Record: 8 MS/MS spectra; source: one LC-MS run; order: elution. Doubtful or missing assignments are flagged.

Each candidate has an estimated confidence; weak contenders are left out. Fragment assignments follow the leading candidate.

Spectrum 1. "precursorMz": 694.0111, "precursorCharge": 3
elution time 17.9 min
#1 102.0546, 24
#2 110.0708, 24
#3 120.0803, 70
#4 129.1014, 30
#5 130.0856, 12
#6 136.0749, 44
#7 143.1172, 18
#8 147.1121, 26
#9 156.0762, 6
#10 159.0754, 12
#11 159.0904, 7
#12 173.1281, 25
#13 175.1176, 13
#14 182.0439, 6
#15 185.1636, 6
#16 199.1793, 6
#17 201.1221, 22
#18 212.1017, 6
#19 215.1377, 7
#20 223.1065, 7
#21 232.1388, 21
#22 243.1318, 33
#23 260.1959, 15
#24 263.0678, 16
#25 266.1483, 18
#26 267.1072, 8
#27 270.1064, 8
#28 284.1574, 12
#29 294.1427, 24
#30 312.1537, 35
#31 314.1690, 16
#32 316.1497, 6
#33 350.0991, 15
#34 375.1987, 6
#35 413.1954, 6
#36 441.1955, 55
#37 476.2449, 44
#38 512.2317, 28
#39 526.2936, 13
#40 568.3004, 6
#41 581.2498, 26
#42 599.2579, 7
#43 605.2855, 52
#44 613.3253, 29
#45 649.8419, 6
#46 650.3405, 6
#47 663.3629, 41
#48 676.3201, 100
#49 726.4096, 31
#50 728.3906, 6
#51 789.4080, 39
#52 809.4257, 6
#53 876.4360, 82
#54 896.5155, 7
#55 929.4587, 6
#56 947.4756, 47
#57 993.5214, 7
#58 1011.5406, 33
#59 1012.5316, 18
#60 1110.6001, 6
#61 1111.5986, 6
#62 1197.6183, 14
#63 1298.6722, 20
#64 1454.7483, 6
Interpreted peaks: 147.1121 is y1, 260.1959 is y2, 526.2936 is y4, 613.3253 is y5, 726.4096 is y6, 896.5155 is y8, 1011.5406 is y9, 1110.6001 is y10, 1298.6722 is y12, 649.8419 is y12 2+, 809.4257 is y15 2+, 201.1221 is b2, 316.1497 is b3, 129.1014 is y1-H2O, 130.0856 is y1-NH3, 993.5214 is y9-H2O, 173.1281 is a2, 350.0991 is internal SDM[+15.9949], 102.0546 is Imm-E, 110.0708 is Imm-H, 136.0749 is Imm-Y, 650.3405 is y12 2+ 13C, 1111.5986 is y10 13C
Best candidate: ISDM[+15.9949]YGVTSVS[+27.9949]GILSHELK - good
Theoretical neutral mass: 2079.0194 Da
Mass error: -3.8 ppm
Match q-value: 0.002
Source protein: Proliferation-associated protein A (prlA, Q1ZXG4)
Observed mass: 2079.011 Da

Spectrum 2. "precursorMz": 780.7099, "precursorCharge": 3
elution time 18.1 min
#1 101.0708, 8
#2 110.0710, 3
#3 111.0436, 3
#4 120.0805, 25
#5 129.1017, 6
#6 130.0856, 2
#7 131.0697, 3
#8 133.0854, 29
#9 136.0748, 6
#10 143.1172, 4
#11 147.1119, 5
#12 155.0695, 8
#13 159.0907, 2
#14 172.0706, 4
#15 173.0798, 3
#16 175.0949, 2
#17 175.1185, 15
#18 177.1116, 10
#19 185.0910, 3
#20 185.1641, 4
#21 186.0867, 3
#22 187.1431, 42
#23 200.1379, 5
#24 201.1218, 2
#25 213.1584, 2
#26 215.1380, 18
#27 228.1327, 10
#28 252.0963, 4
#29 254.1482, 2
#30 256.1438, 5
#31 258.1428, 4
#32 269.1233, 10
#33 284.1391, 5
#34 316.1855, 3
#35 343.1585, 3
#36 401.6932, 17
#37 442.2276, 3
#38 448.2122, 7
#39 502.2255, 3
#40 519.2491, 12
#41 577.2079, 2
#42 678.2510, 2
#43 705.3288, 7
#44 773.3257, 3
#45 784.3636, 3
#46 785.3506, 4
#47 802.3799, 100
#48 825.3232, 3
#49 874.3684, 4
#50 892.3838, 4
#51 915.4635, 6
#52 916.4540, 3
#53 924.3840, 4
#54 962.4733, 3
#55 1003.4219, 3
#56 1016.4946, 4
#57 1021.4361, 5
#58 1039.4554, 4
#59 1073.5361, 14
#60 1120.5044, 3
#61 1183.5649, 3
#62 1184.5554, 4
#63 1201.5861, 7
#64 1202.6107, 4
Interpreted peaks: 175.1185 is y1, 448.2122 is y4, 519.2491 is y5, 705.3288 is y6, 802.3799 is y7, 401.6932 is y7 2+, 915.4635 is y8, 1073.5361 is y10, 1201.5861 is y11, 215.1380 is b2, 316.1855 is b3, 892.3838 is b9, 1039.4554 is b10, 502.2255 is y5-NH3, 784.3636 is y7-H2O, 785.3506 is y7-NH3, 1184.5554 is y11-NH3, 773.3257 is b8-H2O, 874.3684 is b9-H2O, 1021.4361 is b10-H2O, 1120.5044 is b11-H2O, 187.1431 is a2, 186.0867 is internal QG, 200.1379 is internal VQ-CO, 228.1327 is internal VQ, 256.1438 is internal PW-CO, 284.1391 is internal PW, 101.0708 is Imm-Q, 120.0805 is Imm-F, 159.0907 is Imm-W
Best candidate: TITTSDGDTFVQGTIPWAGTDR with an M+1 precursor - firm
Theoretical neutral mass: 2338.1077 Da
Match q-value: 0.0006
Source protein: Eukaryotic translation initiation factor 2 subunit 2 (eif2s2, Q54T27)
Observed mass: 2339.108 Da (M+1 peak)

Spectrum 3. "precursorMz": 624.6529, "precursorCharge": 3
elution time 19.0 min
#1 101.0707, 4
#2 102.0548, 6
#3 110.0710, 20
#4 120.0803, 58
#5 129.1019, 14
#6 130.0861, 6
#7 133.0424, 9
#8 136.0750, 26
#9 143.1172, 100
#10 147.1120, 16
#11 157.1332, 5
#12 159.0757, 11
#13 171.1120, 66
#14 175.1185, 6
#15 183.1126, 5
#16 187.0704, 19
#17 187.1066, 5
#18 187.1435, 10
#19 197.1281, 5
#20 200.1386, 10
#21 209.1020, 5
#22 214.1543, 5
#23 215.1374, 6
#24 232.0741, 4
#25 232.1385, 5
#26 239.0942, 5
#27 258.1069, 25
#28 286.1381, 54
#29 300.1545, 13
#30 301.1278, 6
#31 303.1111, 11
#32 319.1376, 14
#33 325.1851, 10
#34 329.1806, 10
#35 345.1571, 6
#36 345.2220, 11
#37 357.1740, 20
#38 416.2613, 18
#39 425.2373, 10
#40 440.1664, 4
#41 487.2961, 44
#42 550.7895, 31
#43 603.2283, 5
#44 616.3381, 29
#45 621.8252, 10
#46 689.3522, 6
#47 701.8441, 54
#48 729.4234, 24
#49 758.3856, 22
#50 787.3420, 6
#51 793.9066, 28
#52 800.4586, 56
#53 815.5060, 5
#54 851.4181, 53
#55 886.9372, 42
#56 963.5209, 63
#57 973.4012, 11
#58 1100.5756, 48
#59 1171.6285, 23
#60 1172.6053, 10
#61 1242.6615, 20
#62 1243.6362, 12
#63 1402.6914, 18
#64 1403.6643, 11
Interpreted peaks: nothing assigned
Best candidate: not identified
Observed mass: 1870.937 Da

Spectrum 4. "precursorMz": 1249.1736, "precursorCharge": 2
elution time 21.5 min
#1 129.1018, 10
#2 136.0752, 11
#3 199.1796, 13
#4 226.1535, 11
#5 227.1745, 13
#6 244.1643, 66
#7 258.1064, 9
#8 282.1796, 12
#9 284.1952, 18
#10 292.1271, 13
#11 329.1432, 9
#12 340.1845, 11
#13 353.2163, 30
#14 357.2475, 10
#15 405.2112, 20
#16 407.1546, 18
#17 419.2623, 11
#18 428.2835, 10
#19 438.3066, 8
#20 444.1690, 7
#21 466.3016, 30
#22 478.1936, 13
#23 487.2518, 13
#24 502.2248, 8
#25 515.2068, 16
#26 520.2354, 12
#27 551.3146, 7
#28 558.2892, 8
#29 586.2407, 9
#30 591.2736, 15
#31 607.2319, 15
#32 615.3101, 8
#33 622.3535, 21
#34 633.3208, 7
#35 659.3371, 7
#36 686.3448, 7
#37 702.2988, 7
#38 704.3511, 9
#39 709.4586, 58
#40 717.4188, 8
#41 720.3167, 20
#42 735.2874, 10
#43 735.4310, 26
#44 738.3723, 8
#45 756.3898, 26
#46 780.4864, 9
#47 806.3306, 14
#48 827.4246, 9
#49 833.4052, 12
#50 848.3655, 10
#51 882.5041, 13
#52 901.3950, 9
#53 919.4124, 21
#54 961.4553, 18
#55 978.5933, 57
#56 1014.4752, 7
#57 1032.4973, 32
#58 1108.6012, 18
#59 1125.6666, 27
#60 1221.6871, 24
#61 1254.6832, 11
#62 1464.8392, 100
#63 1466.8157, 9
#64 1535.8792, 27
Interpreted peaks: 244.1643 is y2, 357.2475 is y3, 428.2835 is y4, 709.4586 is y7, 780.4864 is y8, 978.5933 is y10, 1125.6666 is y11, 1464.8392 is y14, 1535.8792 is y15, 227.1745 is b2, 284.1952 is b3, 633.3208 is b6, 704.3511 is b7, 833.4052 is b8, 961.4553 is b9, 1032.4973 is b10, 129.1018 is y1-H2O, 226.1535 is y2-H2O, 615.3101 is b6-H2O, 686.3448 is b7-H2O, 1014.4752 is b10-H2O, 199.1796 is a2, 258.1064 is internal EQ, 282.1796 is internal API, 292.1271 is internal GYA, 329.1432 is internal AEQ, 340.1845 is internal PIE, 353.2163 is internal APAL, 405.2112 is internal IGYA, 407.1546 is internal GYAD, 444.1690 is internal DAEQ, 466.3016 is internal PALAI, 487.2518 is internal PIEF, 551.3146 is internal PTAPAL, 136.0752 is Imm-Y
Best candidate: IIGYADAEQAPIEFPTAPALAIPK with an M+1 precursor - firm
Theoretical neutral mass: 2495.3312 Da
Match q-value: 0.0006
Source protein: Probable acetyl-CoA acetyltransferase (DDB_G0271544, Q86AD9)
Observed mass: 2496.333 Da (M+1 peak)

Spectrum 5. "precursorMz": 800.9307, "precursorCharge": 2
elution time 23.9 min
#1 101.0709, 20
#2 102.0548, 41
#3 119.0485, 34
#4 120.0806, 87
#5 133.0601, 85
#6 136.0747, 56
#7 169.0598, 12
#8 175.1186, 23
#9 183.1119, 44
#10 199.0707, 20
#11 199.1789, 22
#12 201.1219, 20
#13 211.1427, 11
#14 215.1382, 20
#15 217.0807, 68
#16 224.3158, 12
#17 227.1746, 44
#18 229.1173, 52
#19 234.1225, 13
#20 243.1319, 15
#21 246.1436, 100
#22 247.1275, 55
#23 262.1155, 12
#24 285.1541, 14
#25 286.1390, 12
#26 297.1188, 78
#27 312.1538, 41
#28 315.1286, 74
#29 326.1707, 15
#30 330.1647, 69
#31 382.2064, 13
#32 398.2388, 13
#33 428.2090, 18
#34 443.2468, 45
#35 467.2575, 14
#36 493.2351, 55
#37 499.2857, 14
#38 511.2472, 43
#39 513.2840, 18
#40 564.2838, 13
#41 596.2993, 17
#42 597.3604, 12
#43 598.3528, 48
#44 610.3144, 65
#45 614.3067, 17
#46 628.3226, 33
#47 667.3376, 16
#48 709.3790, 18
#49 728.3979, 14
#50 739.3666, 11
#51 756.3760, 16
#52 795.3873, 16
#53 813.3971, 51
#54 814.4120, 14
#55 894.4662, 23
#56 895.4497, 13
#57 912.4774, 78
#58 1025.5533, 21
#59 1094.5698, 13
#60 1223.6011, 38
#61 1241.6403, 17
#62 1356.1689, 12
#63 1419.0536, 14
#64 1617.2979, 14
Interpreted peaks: 133.0601 is y1, 246.1436 is y2, 315.1286 is b3, 428.2090 is b4, 628.3226 is b6, 756.3760 is b8, 813.3971 is b9, 912.4774 is b10, 1025.5533 is b11, 1241.6403 is b13, 229.1173 is y2-NH3, 169.0598 is b2-H2O, 297.1188 is b3-H2O, 511.2472 is b5-H2O, 610.3144 is b6-H2O, 667.3376 is b7-H2O, 739.3666 is b8-NH3, 795.3873 is b9-H2O, 894.4662 is b10-H2O, 895.4497 is b10-NH3, 1094.5698 is b12-H2O, 1223.6011 is b13-H2O, 102.0548 is a1, 183.1119 is internal TV-H2O, 199.0707 is internal SE-H2O, 199.1789 is internal IL-CO, 201.1219 is internal TV, 215.1382 is internal LT, 217.0807 is internal SE, 227.1746 is internal IL, 243.1319 is internal EI, 285.1541 is internal VGAG, 312.1538 is internal ISE-H2O, 330.1647 is internal ISE, 443.2468 is internal ISEI, 101.0709 is Imm-Q
Best candidate: EGQLTVGAGVISEILN with an M+1 precursor - firm
Theoretical neutral mass: 1598.8516 Da
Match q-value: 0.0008
Source protein: Elongation factor Tu, mitochondrial (tufm, Q54HB2)
Observed mass: 1599.847 Da (M+1 peak)

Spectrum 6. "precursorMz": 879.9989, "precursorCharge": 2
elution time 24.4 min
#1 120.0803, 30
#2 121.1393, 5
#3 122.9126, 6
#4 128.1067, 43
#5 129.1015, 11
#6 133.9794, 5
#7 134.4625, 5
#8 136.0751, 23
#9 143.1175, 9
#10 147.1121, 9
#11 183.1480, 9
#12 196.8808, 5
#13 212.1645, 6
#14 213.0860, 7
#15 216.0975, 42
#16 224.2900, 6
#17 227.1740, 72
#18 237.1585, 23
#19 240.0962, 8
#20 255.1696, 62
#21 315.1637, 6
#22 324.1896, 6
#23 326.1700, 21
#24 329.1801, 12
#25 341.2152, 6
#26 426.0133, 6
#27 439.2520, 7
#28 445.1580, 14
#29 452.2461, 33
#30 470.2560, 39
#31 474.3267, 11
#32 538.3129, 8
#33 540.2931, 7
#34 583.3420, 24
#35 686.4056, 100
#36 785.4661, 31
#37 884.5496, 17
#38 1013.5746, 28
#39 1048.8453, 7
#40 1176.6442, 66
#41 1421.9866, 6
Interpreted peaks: 147.1121 is y1, 474.3267 is y4, 686.4056 is y6, 785.4661 is y7, 884.5496 is y8, 1013.5746 is y9, 1176.6442 is y10, 255.1696 is b2, 470.2560 is b4, 583.3420 is b5, 129.1015 is y1-H2O, 237.1585 is b2-H2O, 324.1896 is b3-H2O, 452.2461 is b4-H2O, 128.1067 is a1, 227.1740 is a2, 213.0860 is internal PD, 216.0975 is internal SQ, 315.1637 is internal VSQ, 326.1700 is internal PDI, 329.1801 is internal SQI, 439.2520 is internal PDIL, 136.0751 is Imm-Y
Best candidate: [+42.0106]-LVSQIYEVVPDILTK - good
Theoretical neutral mass: 1757.9815 Da
Mass error: +1.0 ppm
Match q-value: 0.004
Source protein: Citrate synthase, mitochondrial (cs, Q553V1)
Observed mass: 1757.983 Da

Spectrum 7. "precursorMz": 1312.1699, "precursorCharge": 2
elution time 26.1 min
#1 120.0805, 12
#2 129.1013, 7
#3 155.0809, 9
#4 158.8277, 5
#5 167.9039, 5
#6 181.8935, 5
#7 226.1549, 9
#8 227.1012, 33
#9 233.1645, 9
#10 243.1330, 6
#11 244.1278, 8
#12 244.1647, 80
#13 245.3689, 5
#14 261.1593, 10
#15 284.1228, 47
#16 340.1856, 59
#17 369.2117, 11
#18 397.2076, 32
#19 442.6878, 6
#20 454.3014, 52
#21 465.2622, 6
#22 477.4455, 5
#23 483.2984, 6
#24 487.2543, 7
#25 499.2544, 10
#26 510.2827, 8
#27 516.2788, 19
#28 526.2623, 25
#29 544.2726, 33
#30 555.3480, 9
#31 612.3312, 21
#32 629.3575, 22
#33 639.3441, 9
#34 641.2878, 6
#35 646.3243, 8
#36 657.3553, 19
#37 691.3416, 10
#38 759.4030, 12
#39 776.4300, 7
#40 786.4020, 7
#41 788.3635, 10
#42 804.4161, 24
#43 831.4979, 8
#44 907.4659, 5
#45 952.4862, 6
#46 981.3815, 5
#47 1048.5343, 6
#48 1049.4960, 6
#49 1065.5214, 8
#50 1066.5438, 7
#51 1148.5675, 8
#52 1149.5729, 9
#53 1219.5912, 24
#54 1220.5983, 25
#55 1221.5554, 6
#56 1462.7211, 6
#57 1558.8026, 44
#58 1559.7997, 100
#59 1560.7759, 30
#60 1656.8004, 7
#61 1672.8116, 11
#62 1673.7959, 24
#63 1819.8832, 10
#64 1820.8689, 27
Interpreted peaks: 244.1647 is y2, 454.3014 is y4, 555.3480 is y5, 831.4979 is y7, 1148.5675 is y10, 1219.5912 is y11, 1558.8026 is y14, 1672.8116 is y15, 1819.8832 is y16, 261.1593 is b2, 544.2726 is b5, 657.3553 is b6, 804.4161 is b7, 1065.5214 is b9, 129.1013 is y1-H2O, 226.1549 is y2-H2O, 526.2623 is b5-H2O, 639.3441 is b6-H2O, 786.4020 is b7-H2O, 1048.5343 is b9-NH3, 233.1645 is a2, 516.2788 is a5, 629.3575 is a6, 776.4300 is a7, 284.1228 is internal GPE, 340.1856 is internal PEL, 397.2076 is internal LGPE, 487.2543 is internal PELF, 120.0805 is Imm-F, 1149.5729 is y10 13C, 1220.5983 is y11 13C
Best candidate: FLGPELFFNPEIAS[+27.9949]SDYLTPLPK - tentative; or FLGPELFFNPEIASS[+27.9949]DYLTPLPK - tentative
Source protein: Actin-related protein 3 (arpC, P42528)
Observed mass: 2622.325 Da

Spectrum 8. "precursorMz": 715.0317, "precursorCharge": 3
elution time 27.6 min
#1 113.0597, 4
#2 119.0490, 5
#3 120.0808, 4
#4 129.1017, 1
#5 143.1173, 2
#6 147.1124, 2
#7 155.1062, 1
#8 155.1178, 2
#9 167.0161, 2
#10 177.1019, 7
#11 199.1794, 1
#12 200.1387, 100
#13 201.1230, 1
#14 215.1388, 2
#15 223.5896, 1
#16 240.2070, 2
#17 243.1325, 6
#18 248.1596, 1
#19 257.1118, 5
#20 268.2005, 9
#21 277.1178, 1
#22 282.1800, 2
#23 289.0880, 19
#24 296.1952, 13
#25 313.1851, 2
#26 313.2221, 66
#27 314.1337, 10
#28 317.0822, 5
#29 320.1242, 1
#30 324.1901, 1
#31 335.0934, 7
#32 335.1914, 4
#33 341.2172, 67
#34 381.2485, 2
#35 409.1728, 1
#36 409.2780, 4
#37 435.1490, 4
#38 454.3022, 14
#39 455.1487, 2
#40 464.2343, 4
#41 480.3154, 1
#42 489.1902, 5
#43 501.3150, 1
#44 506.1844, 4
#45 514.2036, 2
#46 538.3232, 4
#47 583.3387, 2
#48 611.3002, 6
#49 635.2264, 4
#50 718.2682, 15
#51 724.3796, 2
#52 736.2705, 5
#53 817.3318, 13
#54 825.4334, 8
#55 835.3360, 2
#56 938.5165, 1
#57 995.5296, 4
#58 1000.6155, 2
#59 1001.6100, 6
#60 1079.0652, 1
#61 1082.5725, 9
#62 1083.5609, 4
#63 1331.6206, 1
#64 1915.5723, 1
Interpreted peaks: 147.1124 is y1, 248.1596 is y2, 335.1914 is y3, 464.2343 is y4, 611.3002 is y5, 724.3796 is y6, 825.4334 is y7, 938.5165 is y8, 995.5296 is y9, 1082.5725 is y10, 320.1242 is b2, 435.1490 is b3, 506.1844 is b4, 635.2264 is b5, 736.2705 is b6, 835.3360 is b7, 129.1017 is y1-H2O, 718.2682 is b6-H2O, 817.3318 is b7-H2O, 177.1019 is a1, 120.0808 is Imm-F
Best candidate: [+57.0215]-FDDAETVLISGITLFESTK - fair; or FD[+57.0215]DAETVLISGITLFESTK - speculative
Observed mass: 2142.073 Da

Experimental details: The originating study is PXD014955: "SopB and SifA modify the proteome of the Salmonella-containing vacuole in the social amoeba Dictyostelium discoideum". Organisms in this study: Dictyostelium discoideum and Salmonella enterica subsp. enterica serovar Typhimurium str. 14028S. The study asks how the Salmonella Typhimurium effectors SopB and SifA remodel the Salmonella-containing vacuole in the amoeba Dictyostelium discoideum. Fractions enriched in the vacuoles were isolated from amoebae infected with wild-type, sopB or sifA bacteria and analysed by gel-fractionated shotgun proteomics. Experimental condition: fraction: gel slice 6. Digest: trypsin. Spectra from Q Exactive, fragmentation method HCD.